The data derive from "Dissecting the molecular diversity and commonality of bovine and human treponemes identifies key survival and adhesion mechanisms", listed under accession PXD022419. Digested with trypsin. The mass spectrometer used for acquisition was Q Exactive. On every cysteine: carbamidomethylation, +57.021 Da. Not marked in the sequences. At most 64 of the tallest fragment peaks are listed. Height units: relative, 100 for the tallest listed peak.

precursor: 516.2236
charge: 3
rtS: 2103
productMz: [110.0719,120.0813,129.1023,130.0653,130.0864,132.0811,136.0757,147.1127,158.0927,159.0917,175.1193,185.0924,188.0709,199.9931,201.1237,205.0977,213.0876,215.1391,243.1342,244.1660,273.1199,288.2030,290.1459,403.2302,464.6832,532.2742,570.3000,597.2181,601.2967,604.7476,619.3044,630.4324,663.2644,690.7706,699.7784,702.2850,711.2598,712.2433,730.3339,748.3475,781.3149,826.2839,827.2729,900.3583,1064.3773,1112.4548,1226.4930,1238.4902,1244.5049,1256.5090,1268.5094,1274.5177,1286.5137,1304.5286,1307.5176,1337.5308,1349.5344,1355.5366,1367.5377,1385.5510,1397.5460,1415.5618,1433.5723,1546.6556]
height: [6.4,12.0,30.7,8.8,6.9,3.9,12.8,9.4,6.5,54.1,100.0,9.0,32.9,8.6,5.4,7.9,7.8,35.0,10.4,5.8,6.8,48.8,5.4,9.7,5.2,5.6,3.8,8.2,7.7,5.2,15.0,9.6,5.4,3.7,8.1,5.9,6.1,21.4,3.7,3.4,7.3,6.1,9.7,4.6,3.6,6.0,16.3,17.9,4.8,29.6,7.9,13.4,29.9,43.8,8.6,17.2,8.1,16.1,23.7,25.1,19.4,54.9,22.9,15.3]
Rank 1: IESSSGLSESEIDR, carrying a calcium ion in place of two protons (+37.947 Da) at an undetermined site - 0.90
Neutral mass: 1545.649 Da
Interpreted peaks: 158.0927 y1-NH3, 175.1193 y1, 215.1391 a2, 243.1342 b2, 273.1199 y2-NH3, 290.1459 y2, 403.2302 y3, 532.2742 y4, 601.2967 y5-H2O, 619.3044 y5, 1112.4548 y10-H2O, 1286.5137 y12-H2O, 1304.5286 y12, 1415.5618 y13-H2O, 1433.5723 y13, 1546.6556 precursor